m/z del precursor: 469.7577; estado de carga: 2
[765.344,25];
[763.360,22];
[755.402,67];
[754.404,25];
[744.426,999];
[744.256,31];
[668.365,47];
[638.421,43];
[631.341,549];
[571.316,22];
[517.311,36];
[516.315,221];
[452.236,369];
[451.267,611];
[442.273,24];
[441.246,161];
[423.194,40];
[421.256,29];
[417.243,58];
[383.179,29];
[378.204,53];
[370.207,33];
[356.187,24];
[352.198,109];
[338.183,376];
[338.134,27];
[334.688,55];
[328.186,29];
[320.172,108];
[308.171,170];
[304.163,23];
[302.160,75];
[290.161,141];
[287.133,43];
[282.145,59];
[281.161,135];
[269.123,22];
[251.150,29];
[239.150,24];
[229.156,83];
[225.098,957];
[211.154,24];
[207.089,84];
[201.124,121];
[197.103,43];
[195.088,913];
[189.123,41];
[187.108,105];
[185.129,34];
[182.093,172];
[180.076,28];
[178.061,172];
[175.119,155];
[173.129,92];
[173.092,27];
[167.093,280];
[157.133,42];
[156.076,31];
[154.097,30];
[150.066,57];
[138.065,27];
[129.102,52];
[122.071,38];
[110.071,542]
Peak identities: y1 = 175.119 | y2 = 304.163 | y3 = 417.243 | y4 = 516.315 | y5 = 631.341 | y6 = 744.426 | y7(2+) = 441.246 | b2 = 195.088 | b3 = 308.171 | b4 = 423.194 | y2-NH3 = 287.133 | b3-H2O = 290.161 | a2 = 167.093 | int. HL = 251.150 | int. LDV = 328.186 | H immonium = 110.071
Best hit: GHLDVIER (secure)
Error: +2.9 ppm; Bonds covered: 7 of 7; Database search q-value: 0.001; Observed mass: 937.501 Da; Peptide ends: one end was not made by the enzyme

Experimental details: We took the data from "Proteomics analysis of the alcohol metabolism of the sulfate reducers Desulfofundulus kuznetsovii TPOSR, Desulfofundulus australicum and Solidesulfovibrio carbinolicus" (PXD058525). Sample conditions: organism: Desulfofundulus kuznetsovii; strain: TPOSR; material: cells; genotype: wild type; treatment: electron donor: lactate (control); dose: 20 mM; time: mid-exponential phase; setting: 55 °C. Protease: trypsin. MS2 spectra: HCD, acquired on Orbitrap Exploris 480.